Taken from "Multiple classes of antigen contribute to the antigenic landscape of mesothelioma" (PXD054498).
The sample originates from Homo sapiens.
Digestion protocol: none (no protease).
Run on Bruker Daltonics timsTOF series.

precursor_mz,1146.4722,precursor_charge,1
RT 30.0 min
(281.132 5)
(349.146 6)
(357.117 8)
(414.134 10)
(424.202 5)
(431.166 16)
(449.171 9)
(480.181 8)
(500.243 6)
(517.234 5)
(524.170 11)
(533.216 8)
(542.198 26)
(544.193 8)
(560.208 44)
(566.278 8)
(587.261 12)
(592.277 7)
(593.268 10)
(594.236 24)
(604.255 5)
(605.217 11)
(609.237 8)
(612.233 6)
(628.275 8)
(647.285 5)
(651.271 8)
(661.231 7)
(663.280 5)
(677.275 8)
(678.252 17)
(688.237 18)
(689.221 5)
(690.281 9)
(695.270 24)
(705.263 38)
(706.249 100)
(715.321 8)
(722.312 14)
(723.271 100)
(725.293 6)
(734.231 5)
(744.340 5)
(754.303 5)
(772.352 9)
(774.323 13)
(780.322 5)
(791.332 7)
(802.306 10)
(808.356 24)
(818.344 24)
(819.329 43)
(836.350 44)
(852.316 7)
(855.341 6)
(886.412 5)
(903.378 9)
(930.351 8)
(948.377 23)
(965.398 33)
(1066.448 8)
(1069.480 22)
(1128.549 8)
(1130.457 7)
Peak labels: 349.146 GQY internal; 414.134 b4-H2O; 424.202 y3; 431.166 NMGQ internal; 480.181 MGQY internal; 542.198 b5-H2O; 560.208 b5; 587.261 y4; 695.270 a6; 705.263 b6-H2O; 706.249 b6-NH3; 715.321 y5; 723.271 b6; 772.352 y6; 808.356 a7; 818.344 b7-H2O; 819.329 b7-NH3; 836.350 b7; 903.378 y7; 948.377 b8-NH3; 965.398 b8
Top candidate: ENMGQYIEY
Reliability: 0.99
Close rivals: n/a
Chemical formula: C50H71N11O18S | Monoisotopic mass: 1145.4699 Da | Precursor mass error: -4.4 ppm | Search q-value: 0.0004 | Source protein: 15-hydroxyprostaglandin dehydrogenase [NAD(+)] (HPGD, P15428) | Protein positions: 198-206 | Taxon: Homo sapiens | Measured neutral mass: 1145.465 Da | Residues the ladder does not order: E1-N2